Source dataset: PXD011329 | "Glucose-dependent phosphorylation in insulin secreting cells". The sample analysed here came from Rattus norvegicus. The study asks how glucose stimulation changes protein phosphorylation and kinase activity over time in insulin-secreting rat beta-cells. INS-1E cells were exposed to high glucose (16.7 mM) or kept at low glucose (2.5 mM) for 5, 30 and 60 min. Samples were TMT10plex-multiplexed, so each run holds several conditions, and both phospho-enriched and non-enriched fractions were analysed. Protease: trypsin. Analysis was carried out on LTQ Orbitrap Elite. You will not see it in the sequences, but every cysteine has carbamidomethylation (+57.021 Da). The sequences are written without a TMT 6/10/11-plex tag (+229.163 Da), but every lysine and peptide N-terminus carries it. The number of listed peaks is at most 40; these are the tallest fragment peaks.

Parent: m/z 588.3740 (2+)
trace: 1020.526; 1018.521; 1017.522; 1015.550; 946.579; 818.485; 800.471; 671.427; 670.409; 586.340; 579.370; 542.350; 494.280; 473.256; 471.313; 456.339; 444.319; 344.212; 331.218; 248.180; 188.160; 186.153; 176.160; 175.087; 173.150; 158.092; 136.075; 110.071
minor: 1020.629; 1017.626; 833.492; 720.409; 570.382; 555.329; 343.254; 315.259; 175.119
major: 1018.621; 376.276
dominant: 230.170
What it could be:
  LLGASEK (90%)
Chemical formula: C47[13C]8H96N10[15N]2O15; Error: +0.6 ppm; Explained intensity: 46%; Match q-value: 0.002; From protein: Polynucleotide 5'-hydroxyl-kinase NOL9 (Nol9, A0A8I5YBW7); Organism: Rattus norvegicus
Fragment ions: tag ion at 230.17; a1 at 315.26; b1 at 343.25; y1 at 376.28; b2 at 456.34; prec-H2O^2+ at 579.37; b5 at 671.43; y5 at 720.41; b6 at 800.47; y6 at 833.49